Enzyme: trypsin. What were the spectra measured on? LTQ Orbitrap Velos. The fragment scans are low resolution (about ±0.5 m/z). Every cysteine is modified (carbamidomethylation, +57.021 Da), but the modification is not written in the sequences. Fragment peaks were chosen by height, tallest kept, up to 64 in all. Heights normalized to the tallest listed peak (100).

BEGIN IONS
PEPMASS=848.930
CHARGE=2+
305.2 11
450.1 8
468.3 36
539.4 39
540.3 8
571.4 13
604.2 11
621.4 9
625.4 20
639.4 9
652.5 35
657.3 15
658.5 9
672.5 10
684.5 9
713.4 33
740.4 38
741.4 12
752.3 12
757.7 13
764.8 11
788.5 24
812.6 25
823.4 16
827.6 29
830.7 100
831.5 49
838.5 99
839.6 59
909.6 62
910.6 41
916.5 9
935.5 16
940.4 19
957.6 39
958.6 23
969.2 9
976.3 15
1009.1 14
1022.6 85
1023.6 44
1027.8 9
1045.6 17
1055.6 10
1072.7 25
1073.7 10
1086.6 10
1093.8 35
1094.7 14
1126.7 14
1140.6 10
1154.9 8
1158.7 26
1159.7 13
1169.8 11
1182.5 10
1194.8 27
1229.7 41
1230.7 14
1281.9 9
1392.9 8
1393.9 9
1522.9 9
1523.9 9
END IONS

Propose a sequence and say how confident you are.
AAADSSTALAWIAYTGK
Assignment confidence: 0.99

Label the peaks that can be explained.
305.2 = y3, 468.3 = y4, 539.4 = y5, 540.3 = y5 13C, 604.2 = b7, 652.5 = y6, 657.3 = b8-H2O, 788.5 = b9, 838.5 = y7, 839.6 = y7 13C, 909.6 = y8, 910.6 = y8 13C, 1022.6 = y9, 1023.6 = y9 13C, 1045.6 = b11, 1093.8 = y10, 1094.7 = y10 13C, 1140.6 = b12-H2O, 1158.7 = b12, 1159.7 = b12 13C, 1194.8 = y11, 1229.7 = b13, 1230.7 = b13 13C, 1281.9 = y12, 1392.9 = b14

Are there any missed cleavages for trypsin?
No, none.

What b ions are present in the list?
b7, b9, b11, b12, b13 and b14.